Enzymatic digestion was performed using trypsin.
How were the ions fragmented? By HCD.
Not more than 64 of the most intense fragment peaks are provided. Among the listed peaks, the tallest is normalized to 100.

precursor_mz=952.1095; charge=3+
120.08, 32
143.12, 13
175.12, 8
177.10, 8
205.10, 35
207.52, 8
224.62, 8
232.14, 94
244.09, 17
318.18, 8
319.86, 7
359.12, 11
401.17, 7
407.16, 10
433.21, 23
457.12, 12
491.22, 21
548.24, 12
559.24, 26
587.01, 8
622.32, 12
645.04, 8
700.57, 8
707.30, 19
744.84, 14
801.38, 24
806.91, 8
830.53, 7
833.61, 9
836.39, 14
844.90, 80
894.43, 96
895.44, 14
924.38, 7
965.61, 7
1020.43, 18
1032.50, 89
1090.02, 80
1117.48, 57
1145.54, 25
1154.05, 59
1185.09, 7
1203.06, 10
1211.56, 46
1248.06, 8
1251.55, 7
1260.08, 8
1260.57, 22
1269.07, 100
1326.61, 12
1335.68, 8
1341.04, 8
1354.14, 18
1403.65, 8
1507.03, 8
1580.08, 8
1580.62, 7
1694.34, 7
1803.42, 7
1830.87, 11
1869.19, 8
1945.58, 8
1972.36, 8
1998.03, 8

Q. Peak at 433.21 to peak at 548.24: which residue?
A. A residue mass of 115.03, that of aspartate (D), matches the observed gap of 115.03.

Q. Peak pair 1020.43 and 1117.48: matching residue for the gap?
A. The spacing of 97.05 matches proline (P), whose residue mass is 97.05.

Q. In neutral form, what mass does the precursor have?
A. It is 2853.307 Da, since (m/z − 1.00728) × 3 gives that value.

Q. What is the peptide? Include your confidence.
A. FGIDDQDYLVSLTRNPPSESEGSDGR (0.99)

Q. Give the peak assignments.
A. 175.12 (y1); 232.14 (y2); 491.22 (y5); 707.30 (y7); 1020.43 (y10); 1117.48 (y11); 559.24 (y11^2); 744.84 (y14^2); 801.38 (y15^2); 844.90 (y16^2); 894.43 (y17^2); 1032.50 (y19^2); 1090.02 (y20^2); 1154.05 (y21^2); 1211.56 (y22^2); 1269.07 (y23^2); 1354.14 (y25^2); 205.10 (b2); 318.18 (b3); 433.21 (b4); 548.24 (b5); 836.39 (y16-NH3^2); 1145.54 (y21-NH3^2); 1260.08 (y23-H2O^2); 177.10 (a2); 244.09 (int DQ); 359.12 (int DDQ); 401.17 (int GIDD); 407.16 (int QDY); 120.08 (imm. F); 1260.57 (y23-H2O^2 iso1)

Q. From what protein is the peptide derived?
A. Phosphatidylinositol 5-phosphate 4-kinase type-2 gamma (PIP4K2C, Q8TBX8), residues 115 to 140.